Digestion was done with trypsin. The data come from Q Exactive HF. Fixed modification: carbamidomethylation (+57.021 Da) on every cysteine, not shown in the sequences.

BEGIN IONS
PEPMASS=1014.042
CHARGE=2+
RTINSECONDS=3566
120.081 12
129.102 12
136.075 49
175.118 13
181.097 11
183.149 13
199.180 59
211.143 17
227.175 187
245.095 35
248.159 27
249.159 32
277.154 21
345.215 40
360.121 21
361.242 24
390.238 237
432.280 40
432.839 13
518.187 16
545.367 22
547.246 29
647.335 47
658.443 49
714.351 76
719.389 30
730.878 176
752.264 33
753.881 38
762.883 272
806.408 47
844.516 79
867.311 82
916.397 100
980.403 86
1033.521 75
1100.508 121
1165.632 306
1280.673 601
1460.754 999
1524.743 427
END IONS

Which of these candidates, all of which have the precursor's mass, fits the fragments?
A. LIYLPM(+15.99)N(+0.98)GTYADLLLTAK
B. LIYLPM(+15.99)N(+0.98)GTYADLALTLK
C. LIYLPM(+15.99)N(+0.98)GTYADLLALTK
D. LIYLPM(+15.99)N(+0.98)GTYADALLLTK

LIYLPM(+15.99)N(+0.98)GTYADLLALTK, labeled C. Looking at matched b and y ions, we get 11 for A, 11 for B, 13 for C and 11 for D.

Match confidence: 0.98
Explained peaks: 1460.75 (y14-CH4SO+) | 1280.67 (y12+) | 1524.74 (y14+) | 1165.63 (y11+) | 762.88 (y14++) | 390.24 (b3+) | 227.18 (b2+) | 730.88 (y14-CH4SO++) | 844.52 (y8+) | 714.35 (y13++) | 199.18 (a2+) | 658.44 (y6+) | 136.08 (Y immonium) | 432.28 (y4+) | 753.88 (y14-H2O++) | 245.10 (internal PM(+15.99)) | 249.16 (internal IY-CO) | 248.16 (y2+) | 361.24 (y3+) | 545.37 (y5+) | 360.12 (internal PM(+15.99)N(+0.98)) | 277.15 (internal IY) | 211.14 (internal LP) | 518.19 (internal PM(+15.99)N(+0.98)GT) | 183.15 (internal LP-CO) | 129.10 (y1-H2O+)